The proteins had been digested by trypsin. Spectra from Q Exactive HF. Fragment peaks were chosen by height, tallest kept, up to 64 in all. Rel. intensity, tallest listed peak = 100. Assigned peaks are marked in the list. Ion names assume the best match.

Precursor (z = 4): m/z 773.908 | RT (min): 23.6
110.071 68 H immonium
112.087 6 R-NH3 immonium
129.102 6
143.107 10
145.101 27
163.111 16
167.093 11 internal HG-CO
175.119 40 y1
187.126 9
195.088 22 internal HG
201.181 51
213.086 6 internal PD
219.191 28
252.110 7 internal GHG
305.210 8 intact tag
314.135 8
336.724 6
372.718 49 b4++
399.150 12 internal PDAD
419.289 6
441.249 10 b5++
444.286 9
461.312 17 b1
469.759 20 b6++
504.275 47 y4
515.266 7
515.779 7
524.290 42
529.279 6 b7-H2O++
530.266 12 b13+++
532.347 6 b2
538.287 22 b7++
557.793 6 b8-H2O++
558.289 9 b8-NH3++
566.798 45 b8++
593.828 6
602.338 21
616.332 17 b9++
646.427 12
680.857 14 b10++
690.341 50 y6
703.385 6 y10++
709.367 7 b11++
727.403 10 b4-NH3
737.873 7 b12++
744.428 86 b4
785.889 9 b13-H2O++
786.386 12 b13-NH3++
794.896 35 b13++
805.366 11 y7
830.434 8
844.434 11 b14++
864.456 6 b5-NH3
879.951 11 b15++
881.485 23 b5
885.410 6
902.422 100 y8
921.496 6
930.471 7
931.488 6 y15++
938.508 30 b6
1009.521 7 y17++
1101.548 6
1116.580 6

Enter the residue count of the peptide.
24 residues in total.

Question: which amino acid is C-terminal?
That is arginine (R).

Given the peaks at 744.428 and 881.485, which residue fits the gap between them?
Difference 137.057, in line with histidine (H) (residue mass 137.059).

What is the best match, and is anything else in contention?
(itraq8)-RAPDHGHGVEGGNVAK(itraq8)PDADVTER 0.99

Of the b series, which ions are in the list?
b1, b2, b4, b5, b6, b7, b8, b9, b10, b11, b12, b13, b14 and b15.

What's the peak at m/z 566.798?
At m/z 566.798: b8++, corresponding to the first 8 residues (RAPDHGHG), charge 2+.

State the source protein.
Hemopexin (HPX, A0A452DRK5), residues 28 to 51.

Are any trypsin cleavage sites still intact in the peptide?
Count: 1. Location: after R1.